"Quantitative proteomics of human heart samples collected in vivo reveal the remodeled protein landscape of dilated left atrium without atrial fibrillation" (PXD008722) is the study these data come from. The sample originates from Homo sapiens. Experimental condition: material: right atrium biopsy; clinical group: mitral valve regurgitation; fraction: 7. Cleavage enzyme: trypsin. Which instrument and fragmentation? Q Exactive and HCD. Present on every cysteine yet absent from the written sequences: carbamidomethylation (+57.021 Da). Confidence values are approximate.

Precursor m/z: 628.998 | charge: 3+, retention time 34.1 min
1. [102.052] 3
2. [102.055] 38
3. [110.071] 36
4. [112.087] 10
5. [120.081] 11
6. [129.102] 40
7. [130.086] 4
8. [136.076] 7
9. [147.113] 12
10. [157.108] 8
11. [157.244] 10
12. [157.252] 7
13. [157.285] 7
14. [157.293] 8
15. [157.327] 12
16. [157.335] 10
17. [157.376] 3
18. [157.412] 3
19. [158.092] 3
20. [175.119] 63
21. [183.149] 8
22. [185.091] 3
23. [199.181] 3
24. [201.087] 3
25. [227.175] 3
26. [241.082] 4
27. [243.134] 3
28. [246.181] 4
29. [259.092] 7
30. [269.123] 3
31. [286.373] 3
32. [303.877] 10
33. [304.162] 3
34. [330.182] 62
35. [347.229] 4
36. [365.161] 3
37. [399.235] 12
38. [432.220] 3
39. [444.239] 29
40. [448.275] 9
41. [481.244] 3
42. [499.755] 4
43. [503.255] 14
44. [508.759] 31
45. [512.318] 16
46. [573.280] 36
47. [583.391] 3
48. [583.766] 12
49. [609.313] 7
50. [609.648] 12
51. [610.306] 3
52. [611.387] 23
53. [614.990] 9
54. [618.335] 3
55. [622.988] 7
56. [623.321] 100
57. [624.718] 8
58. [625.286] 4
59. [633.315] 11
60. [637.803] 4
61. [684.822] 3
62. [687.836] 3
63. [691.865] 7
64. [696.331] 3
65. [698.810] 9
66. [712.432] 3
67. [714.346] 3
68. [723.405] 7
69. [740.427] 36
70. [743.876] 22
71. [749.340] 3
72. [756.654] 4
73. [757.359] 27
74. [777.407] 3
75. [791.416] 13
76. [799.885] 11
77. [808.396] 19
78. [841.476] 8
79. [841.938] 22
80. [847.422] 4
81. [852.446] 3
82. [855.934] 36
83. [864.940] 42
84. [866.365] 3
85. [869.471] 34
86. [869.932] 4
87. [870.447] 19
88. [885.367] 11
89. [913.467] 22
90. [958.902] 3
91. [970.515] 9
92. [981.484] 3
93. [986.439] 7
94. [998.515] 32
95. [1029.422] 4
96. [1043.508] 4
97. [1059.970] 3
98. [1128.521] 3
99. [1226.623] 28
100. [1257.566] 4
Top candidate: RIQ[Deamidated]LVEEELDRAQER (very high)
Monoisotopic mass: 1883.9701 Da
Cleavages seen: 13 of 14
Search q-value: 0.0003
Neutral mass: 1883.972 Da
Stretches of unproven order: L9-D10
Fragment matches: 102.055 = imm. E, 112.087 = imm. R-NH3, 157.108 = y1-H2O, 158.092 = y1-NH3, 175.119 = y1, 241.082 = int(EE-H2O), 243.134 = int(IQ[Deamidated]), 259.092 = int(EE), 304.162 = y2, 330.182 = y5++, 399.235 = b3, 432.220 = y3, 444.239 = y7++, 499.755 = b8++, 503.255 = y4, 508.759 = y8++, 512.318 = b4, 573.280 = y9++, 583.391 = a5, 611.387 = b5, 622.988 = p-H2O+++, 623.321 = p-NH3+++, 637.803 = y10++, 691.865 = b11++, 712.432 = a6, 723.405 = b6-NH3, 740.427 = b6, 743.876 = y12++, 757.359 = y6-NH3, 791.416 = b13++, 799.885 = y13-NH3++, 808.396 = y13++, 841.476 = a7, 847.422 = b14-NH3++, 852.446 = b7-NH3, 855.934 = b14++, 864.940 = y14++, 869.471 = b7, 870.447 = y7-NH3, 970.515 = a8, 981.484 = b8-NH3, 998.515 = b8, 1128.521 = y9-NH3, 1226.623 = b10, 1257.566 = y10-NH3